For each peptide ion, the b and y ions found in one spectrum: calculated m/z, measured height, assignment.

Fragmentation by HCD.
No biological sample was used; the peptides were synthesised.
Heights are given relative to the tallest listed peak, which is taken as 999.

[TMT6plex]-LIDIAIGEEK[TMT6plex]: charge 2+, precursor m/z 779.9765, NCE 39
343.254=669 b1,376.276=320 y1,456.338=240 b2,505.318=220 y2,571.365=999 b3,634.361=80 y3
684.449=260 b4,691.382=390 y4,755.486=350 b5,804.466=180 y5,868.570=110 b6,875.504=180 y6
925.592=40 b7,988.588=150 y7,1054.635=40 b8,1103.615=70 y8,1183.677=20 b9,1216.699=60 y9

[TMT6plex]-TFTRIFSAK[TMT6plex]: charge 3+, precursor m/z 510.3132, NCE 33
267.676=30 y3 2+,331.218=160 b1,341.210=30 y4 2+,368.221=659 b4 2+,376.276=480 y1,424.763=60 b5 2+
447.313=509 y2,475.803=40 y6 2+,478.286=260 b2,498.297=70 b6 2+,526.327=60 y7 2+,534.345=999 y3
541.813=80 b7 2+,577.332=90 b8 2+,579.334=130 b3,599.861=150 y8 2+,681.413=430 y4,794.497=190 y5

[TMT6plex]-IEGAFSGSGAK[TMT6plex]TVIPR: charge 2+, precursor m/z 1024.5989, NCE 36
175.119=230 y1,272.172=699 y2,343.254=999 b1,385.256=190 y3,472.297=989 b2,484.324=160 y4
529.318=460 b3,535.848=40 y8 2+,579.364=30 y9 2+,585.372=170 y5,600.355=709 b4,607.875=50 y10 2+
651.391=60 y11 2+,724.925=90 y12 2+,732.417=180 b11 2+,747.424=310 b5,760.443=40 y13 2+,782.940=440 b12 2+
788.954=250 y14 2+,832.475=659 b13 2+,834.456=180 b6,853.475=180 y15 2+,889.017=649 b14 2+,891.477=70 b7
942.630=80 y6,978.509=70 b8,1013.667=40 y7,1035.531=40 b9,1070.688=110 y8,1106.568=50 b10
1157.720=80 y9,1214.742=180 y10,1301.774=230 y11,1448.842=140 y12,1463.826=40 b11,1519.879=40 y13
1576.901=200 y14,1663.942=40 b13,1705.943=90 y15,1777.026=20 b14

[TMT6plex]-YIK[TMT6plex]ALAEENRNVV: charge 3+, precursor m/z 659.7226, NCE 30
393.234=140 b1,432.291=270 b3 2+,467.810=260 b4 2+,524.352=759 b5 2+,559.871=320 b6 2+,601.342=679 y5
624.392=599 b7 2+,688.913=999 b8 2+,730.384=220 y6,736.425=220 y11 2+,745.935=190 b9 2+,792.967=330 y12 2+
859.427=220 y7,930.464=290 y8

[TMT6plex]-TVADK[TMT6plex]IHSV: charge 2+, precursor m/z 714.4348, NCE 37
205.118=20 y2,331.218=330 b1,342.177=270 y3,430.286=190 b2,455.261=30 y4,487.308=380 b5 2+
501.323=130 b3,543.850=430 b6 2+,549.329=40 y8 2+,612.379=999 b7 2+,616.350=639 b4,655.895=350 b8 2+
812.519=370 y5,927.546=80 y6,973.608=150 b5,998.583=150 y7,1086.692=80 b6,1097.652=140 y8

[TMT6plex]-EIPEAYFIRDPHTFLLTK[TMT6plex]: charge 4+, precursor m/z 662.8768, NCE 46
359.213=889 b1,376.276=539 y1,472.297=799 b2,477.323=809 y2,569.350=30 b3,590.407=599 y3
674.877=210 b9 2+,698.392=380 b4,703.492=250 y4,732.390=999 b10 2+,769.429=360 b5,780.917=170 b11 2+
849.446=50 b12 2+,932.493=170 b6,951.608=90 y6,1079.561=60 b7,1192.645=30 b8

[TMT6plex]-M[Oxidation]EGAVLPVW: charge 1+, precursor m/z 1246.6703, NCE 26
377.206=20 b1,401.218=20 y3,506.248=40 b2,514.302=20 y4,563.270=10 b3,634.307=90 b4
733.375=360 b5,846.459=999 b6,943.512=30 b7,1042.580=200 b8

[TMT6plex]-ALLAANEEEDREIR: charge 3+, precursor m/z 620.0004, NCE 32
175.119=450 y1,287.177=799 y4 2+,288.203=999 y2,301.207=140 b1,344.690=240 y5 2+,409.212=140 y6 2+
414.291=180 b2,417.246=60 y3,473.733=270 y7 2+,527.375=290 b3,538.254=30 y8 2+,573.347=60 y4
595.276=30 y9 2+,598.413=420 b4,630.794=40 y10 2+,666.313=80 y11 2+,669.450=260 b5,688.374=10 y5
721.378=160 b11 2+,722.855=110 y12 2+,779.397=150 y13 2+,783.493=120 b6,785.899=949 b12 2+,842.441=240 b13 2+
912.535=100 b7,1041.578=40 b8,1170.620=40 b9,1285.647=130 b10

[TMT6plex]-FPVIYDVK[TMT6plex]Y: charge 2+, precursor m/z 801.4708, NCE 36
377.239=999 b1,474.291=100 b2,539.339=340 y2,573.360=270 b3,613.355=20 y8 2+,638.407=619 y3
686.444=220 b4,710.934=100 b8 2+,753.434=250 y4,849.507=80 b5,916.498=370 y5,964.534=360 b6
1029.582=240 y6,1063.603=90 b7,1128.650=60 y7,1225.703=699 y8

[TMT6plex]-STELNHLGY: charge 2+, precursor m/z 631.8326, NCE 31
182.081=20 y1,239.103=20 y2,352.187=20 y3,456.243=669 b6 2+,489.246=30 y4,512.785=160 b7 2+
541.296=140 b8 2+,547.292=90 b3,660.377=130 b4,774.419=999 b5,911.478=110 b6

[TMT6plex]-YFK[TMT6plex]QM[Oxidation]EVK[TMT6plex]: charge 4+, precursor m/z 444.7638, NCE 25
238.176=20 y2 2+,376.215=90 y4 2+,376.276=999 y1,440.244=80 y5 2+,449.284=959 b3 2+,475.344=539 y2
513.313=500 b4 2+,540.302=100 b2,586.831=80 b5 2+,604.387=480 y3,618.873=90 y6 2+,651.352=160 b6 2+
751.422=110 y4,879.481=20 y5